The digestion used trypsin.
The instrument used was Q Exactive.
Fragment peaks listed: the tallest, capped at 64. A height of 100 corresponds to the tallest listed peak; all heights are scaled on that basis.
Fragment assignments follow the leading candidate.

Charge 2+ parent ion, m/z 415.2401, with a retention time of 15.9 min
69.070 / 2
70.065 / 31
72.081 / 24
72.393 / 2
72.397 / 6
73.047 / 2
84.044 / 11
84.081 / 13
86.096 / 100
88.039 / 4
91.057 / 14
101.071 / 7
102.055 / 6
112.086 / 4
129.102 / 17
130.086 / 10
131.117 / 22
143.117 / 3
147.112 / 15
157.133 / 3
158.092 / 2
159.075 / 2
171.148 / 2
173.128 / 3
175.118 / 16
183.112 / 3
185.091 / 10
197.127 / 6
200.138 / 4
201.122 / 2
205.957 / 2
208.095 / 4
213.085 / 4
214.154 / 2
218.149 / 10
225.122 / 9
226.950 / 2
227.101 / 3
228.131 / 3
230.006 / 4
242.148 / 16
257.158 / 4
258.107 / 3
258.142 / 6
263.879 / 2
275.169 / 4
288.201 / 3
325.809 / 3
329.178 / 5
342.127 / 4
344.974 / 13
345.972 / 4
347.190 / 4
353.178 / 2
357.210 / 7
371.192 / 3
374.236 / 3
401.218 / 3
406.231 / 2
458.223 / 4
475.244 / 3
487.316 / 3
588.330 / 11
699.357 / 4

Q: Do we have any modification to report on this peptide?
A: Nope.

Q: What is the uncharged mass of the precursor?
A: It comes to 828.466 Da, via (m/z − 1.00728) × 2.

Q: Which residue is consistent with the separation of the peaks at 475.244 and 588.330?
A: Observed 113.086, residue mass 113.084, matched to leucine or isoleucine (L/I).

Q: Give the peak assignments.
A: y1+ (147.11); y2+ (218.15); y3+ (347.19); y4+ (475.24); y5+ (588.33); b2+ (242.15); y1-H2O+ (129.10); y1-NH3+ (130.09); y2-H2O+ (200.14); y2-NH3+ (201.12); y3-H2O+ (329.18); y4-NH3+ (458.22); y6-NH3+ (699.36); b2-NH3+ (225.12); a2+ (214.15); precursor-H2O++ (406.23); int. LQE-H2O (353.18); int. LQE (371.19); immonium E-H2O (84.04); immonium K-NH3 (84.08); immonium L/I (86.10); immonium Q (101.07); immonium E (102.06)

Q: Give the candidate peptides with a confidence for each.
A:
1. LQLQEAK - 0.99